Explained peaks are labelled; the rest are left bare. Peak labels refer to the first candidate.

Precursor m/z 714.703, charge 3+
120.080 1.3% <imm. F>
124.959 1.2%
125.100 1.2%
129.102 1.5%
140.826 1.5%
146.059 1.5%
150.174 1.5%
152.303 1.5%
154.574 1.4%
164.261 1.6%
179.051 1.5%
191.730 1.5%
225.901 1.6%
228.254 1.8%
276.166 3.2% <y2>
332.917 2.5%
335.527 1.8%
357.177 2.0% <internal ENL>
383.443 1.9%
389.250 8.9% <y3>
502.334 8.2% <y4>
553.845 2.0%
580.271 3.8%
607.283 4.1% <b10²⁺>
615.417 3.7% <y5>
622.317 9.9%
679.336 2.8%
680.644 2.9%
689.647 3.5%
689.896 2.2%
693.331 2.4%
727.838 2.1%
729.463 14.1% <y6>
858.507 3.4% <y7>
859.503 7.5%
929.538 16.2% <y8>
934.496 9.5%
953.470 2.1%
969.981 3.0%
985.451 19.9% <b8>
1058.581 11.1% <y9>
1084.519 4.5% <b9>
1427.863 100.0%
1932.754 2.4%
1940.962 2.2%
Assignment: W[Dioxidation]FHPNITGVEAENLLLTR 75%
Neutral mass: 2141.087 Da

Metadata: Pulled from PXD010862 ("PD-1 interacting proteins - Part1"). In terms of species, the sample is from Mus musculus. Recorded for this sample: material: CD4+ effector T cells; extract: Strep-Tactin affinity purification of PD-1 complexes. Enzyme used for proteolysis: trypsin. Spectra from Orbitrap Fusion Lumos. The peak lists were processed by MaxQuant, which moves fragments of known charge to their 1+ m/z.